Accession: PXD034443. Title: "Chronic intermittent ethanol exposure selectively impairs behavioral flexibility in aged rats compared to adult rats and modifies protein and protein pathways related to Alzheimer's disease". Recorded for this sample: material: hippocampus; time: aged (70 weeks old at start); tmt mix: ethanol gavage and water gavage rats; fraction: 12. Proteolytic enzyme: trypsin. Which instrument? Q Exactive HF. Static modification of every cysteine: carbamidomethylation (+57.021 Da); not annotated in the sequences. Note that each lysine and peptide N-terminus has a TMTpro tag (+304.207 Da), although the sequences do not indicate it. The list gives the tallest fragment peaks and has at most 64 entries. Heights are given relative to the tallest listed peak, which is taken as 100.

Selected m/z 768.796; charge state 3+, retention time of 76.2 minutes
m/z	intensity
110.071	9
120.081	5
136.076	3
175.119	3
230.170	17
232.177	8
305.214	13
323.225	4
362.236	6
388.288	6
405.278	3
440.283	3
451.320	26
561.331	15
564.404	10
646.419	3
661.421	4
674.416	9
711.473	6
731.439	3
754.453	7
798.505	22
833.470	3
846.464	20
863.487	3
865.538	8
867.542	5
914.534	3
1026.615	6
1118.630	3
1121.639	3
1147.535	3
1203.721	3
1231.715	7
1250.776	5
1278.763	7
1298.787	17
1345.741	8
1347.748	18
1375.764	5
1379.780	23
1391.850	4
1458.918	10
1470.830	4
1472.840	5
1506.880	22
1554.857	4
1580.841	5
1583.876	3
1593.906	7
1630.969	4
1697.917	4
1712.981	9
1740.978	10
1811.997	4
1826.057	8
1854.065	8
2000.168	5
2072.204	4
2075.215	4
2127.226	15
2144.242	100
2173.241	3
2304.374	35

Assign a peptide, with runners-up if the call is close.
1) GAQLGDKLDSFIK - almost certain

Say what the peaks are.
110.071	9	n/a
120.081	5	imm(F)
136.076	3	n/a
175.119	3	n/a
230.170	17	n/a
232.177	8	n/a
305.214	13	cleaved tag
323.225	4	n/a
362.236	6	b1
388.288	6	n/a
405.278	3	a2
440.283	3	n/a
451.320	26	y1
561.331	15	b3
564.404	10	y2
646.419	3	a4
661.421	4	int(DKL)
674.416	9	b4
711.473	6	y3
731.439	3	b5
754.453	7	n/a
798.505	22	y4
833.470	3	n/a
846.464	20	b6
863.487	3	n/a
865.538	8	n/a
867.542	5	n/a
914.534	3	n/a
1026.615	6	y6
1118.630	3	n/a
1121.639	3	n/a
1147.535	3	n/a
1203.721	3	n/a
1231.715	7	n/a
1250.776	5	a7
1278.763	7	b7
1298.787	17	n/a
1345.741	8	n/a
1347.748	18	n/a
1375.764	5	n/a
1379.780	23	n/a
1391.850	4	b8
1458.918	10	y7
1470.830	4	n/a
1472.840	5	n/a
1506.880	22	b9
1554.857	4	n/a
1580.841	5	n/a
1583.876	3	n/a
1593.906	7	b10
1630.969	4	y9
1697.917	4	n/a
1712.981	9	a11
1740.978	10	b11
1811.997	4	n/a
1826.057	8	a12
1854.065	8	b12
2000.168	5	n/a
2072.204	4	n/a
2075.215	4	n/a
2127.226	15	n/a
2144.242	100	n/a
2173.241	3	n/a
2304.374	35	prec

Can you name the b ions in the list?
b1, b3, b4, b5, b6, b7, b8, b9, b10, b11 and b12.

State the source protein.
Guided entry of tail-anchored proteins factor CAMLG (Camlg, Q6DGG9), residues 106 to 118; the same sequence is also encoded elsewhere (other genes: 1).

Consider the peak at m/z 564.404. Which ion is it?
That's y2 at m/z 564.404, in other words the last 2 residues (IK), charge 1+.